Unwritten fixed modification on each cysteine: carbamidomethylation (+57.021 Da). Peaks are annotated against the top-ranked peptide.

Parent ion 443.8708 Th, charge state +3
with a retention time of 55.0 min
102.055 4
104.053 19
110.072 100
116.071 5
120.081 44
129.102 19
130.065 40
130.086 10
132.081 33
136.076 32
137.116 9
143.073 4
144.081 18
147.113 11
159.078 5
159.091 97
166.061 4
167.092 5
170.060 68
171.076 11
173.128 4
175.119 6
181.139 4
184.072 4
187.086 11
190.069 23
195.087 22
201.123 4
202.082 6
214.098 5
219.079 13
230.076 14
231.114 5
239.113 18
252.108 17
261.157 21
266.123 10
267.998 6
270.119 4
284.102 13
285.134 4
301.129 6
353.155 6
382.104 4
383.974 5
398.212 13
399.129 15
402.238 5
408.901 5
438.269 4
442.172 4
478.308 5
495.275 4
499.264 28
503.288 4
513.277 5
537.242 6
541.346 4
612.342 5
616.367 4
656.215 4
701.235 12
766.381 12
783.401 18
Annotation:
104.053,Imm-M
110.072,Imm-H
129.102,y1-18
130.086,y1-17
147.113,y1
159.091,Imm-W
202.082,int. ND-28
230.076,int. ND
239.113,int. TH
252.108,int. HN
261.157,y2
284.102,b2-17
301.129,b2
353.155,int. THN
398.212,y3
399.129,b3-17
499.264,y4
612.342,y5
701.235,b6-17
766.381,y7-17
783.401,y7
Match: WNDMGNITHNK [firm, 99%]
Theoretical neutral mass: 1328.5932 Da
Explained intensity: 49%
Taxon: Homo sapiens
Order not shown by the fragments: W1-N2, D3-M4, G5-N6

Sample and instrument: Sampled organism(s): Homo sapiens. The sample: material: cultured cells; method: SILAC triplex (light, medium, heavy), Q Exactive HCD DDA; mixed cell types: embryonic stem cells, embryonic stem cell-derived MSC, bone marrow-derived MSC; extract: nuclear protein fraction; fraction: 8. Proteolysis: trypsin. Which fragmentation method? HCD.